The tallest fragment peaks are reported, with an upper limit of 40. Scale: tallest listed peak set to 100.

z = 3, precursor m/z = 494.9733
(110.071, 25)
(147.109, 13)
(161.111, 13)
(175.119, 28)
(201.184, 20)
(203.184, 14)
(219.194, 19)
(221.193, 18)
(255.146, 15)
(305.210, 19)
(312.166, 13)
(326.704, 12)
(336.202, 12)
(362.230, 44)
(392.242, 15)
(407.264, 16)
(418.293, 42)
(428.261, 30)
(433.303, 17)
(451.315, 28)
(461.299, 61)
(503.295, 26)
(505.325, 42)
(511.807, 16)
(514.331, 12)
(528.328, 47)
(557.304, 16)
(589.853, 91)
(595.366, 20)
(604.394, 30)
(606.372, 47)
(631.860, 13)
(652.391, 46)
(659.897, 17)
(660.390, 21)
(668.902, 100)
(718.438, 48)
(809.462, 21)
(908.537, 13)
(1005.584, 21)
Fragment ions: y1 = 175.119 | y4 = 428.261 | y5 = 557.304 | y9++ = 511.807 | b1 = 362.230 | b2 = 461.299 | b5++ = 407.264 | b7++ = 528.328 | b9++ = 606.372 | y2-NH3 = 255.146 | y3-NH3 = 312.166 | y7-NH3 = 809.462 | y8-NH3 = 908.537 | y9-NH3 = 1005.584 | y9-NH3++ = 503.295 | a2 = 433.303 | whole tag = 305.210
Call: (itraq8)-GVPVRIEVGPR, probability 99%
Formula: C59[13C]7H115N20[15N]O17 | Calculated monoisotopic mass: 1481.8985 Da | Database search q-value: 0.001 | Precursor neutral mass: 1481.898 Da | Residues whose order the peaks leave open: P3-R5, V8-G9

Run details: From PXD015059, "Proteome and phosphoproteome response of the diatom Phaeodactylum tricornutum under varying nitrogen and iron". The sample material stems from Phaeodactylum tricornutum. Sample conditions: material: cells. Digest: trypsin. Spectrometer: LTQ Orbitrap Velos.